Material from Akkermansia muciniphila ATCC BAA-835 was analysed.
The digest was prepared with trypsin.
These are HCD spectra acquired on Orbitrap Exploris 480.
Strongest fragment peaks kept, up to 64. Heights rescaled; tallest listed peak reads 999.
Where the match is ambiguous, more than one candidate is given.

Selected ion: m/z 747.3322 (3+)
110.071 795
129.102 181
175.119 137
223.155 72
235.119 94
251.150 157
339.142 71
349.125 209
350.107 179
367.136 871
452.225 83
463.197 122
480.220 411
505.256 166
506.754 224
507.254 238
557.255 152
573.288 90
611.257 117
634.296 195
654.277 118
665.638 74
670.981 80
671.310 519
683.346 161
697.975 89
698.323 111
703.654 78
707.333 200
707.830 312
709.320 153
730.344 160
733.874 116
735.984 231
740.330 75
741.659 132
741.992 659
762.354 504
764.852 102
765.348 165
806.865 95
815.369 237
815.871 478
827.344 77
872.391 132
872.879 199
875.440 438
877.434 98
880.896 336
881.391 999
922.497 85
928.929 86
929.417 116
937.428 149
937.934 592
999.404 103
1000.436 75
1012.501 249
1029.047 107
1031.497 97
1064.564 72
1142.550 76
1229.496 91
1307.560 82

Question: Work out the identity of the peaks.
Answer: imm. H = 110.071 | y1 = 175.119 | int(HL-CO) = 223.155 | int(HL) = 251.150 | a3 = 339.142 | b3-H2O = 349.125 | b3-NH3 = 350.107 | b3 = 367.136 | a4 = 452.225 | b4-NH3 = 463.197 | b4 = 480.220 | y4 = 505.256 | y8^2 = 506.754 | y8^2 iso1 = 507.254 | b5 = 611.257 | y5 = 634.296 | y12-H2O^2 = 698.323 | y12^2 = 707.333 | y12^2 iso1 = 707.830 | precursor-NH3^3 = 741.659 | y6 = 762.354 | y13^2 = 764.852 | y13^2 iso1 = 765.348 | y14-NH3^2 = 806.865 | y14^2 = 815.369 | b7 = 827.344 | y7 = 875.440 | y15^2 = 880.896 | y16-NH3^2 = 928.929 | y16^2 = 937.428 | y8 = 1012.501

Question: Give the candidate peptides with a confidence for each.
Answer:
1) DNHLMTDGNTEHLQECINR, 99%

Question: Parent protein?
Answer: Probable nicotinate-nucleotide pyrophosphorylase [carboxylating] (Amuc_1263, B2URK3), residues 169 to 187.

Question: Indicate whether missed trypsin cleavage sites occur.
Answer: No site was missed.

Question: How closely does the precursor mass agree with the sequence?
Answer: Expected m/z 747.3321; deviation +0.1 ppm.

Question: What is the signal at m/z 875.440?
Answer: The ion y7 gives the peak at m/z 875.440; it corresponds to the last 7 residues (LQECINR), charge 1+.